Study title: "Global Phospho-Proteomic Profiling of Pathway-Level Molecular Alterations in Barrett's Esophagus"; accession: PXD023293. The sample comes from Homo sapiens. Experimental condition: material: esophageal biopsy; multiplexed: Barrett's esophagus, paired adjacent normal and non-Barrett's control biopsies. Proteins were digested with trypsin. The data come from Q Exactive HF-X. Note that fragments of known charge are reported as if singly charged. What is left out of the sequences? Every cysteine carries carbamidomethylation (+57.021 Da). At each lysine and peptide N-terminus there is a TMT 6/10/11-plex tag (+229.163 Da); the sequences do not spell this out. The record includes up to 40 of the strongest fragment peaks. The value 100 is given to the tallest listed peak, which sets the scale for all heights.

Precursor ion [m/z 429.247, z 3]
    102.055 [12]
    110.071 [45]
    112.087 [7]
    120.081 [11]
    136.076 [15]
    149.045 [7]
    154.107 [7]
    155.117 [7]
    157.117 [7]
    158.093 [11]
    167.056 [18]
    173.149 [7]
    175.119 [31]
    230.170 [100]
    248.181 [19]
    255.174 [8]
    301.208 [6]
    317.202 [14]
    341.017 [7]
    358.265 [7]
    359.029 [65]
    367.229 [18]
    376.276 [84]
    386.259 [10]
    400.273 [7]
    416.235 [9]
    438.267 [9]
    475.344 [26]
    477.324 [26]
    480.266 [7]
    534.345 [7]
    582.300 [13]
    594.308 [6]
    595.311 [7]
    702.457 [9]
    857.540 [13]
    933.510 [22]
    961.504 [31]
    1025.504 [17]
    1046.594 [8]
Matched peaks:
mz,ion
376.276,y1
475.344,y2
317.202,b1
480.266,b2
594.308,b3
358.265,y1-H2O
102.055,E immonium
136.076,Y immonium
230.170,intact tag
595.311,b3 13C
Call: SYNSEVK selected as M+1
Confidence in the match: likely
Could also be: HAESQQK - long shot
The fragments do not clearly separate these candidates.